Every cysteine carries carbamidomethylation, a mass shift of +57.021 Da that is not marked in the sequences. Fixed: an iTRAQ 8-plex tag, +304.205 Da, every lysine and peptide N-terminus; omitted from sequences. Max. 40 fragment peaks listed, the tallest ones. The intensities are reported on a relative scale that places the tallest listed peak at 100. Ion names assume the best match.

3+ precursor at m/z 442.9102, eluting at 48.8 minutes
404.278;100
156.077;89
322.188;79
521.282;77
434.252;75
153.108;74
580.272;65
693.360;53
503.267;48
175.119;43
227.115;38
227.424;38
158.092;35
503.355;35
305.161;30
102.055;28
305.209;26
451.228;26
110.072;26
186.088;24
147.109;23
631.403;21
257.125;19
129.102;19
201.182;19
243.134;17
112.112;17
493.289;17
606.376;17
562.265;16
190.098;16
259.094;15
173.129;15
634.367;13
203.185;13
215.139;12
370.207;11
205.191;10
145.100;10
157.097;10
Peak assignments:
imm E	102.055
y1-NH3	158.092
y1	175.119
internal LE-CO	215.139
internal LE	243.134
internal EE	259.094
y2-NH3	305.161
intact tag	305.209
y2	322.188
b1	434.252
y3	451.228
a2	493.289
b2	521.282
y4-H2O	562.265
y4	580.272
a3	606.376
b3	634.367
y5	693.360
Peptide matches:
1. ESLLEEFR (prob. 99%)
Modifications: only the fixed ones; Theoretical neutral mass: 1325.7134 Da; Intensity explained: 49%; Bonds covered: 7 of 7; From protein: Protein AMBP (AMBP, A0A8C2QU99); Position in protein: 159-166; Measured neutral mass: 1325.709 Da; Order not fixed by the main ion series: none

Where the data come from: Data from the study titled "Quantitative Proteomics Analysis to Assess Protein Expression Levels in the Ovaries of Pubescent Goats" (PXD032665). Sample origin: Capra hircus. The sample: strain: Anhui white goat; material: ovary; itraq mix: prepubertal and pubertal ovaries. The protease used was trypsin. Acquired on Q Exactive HF.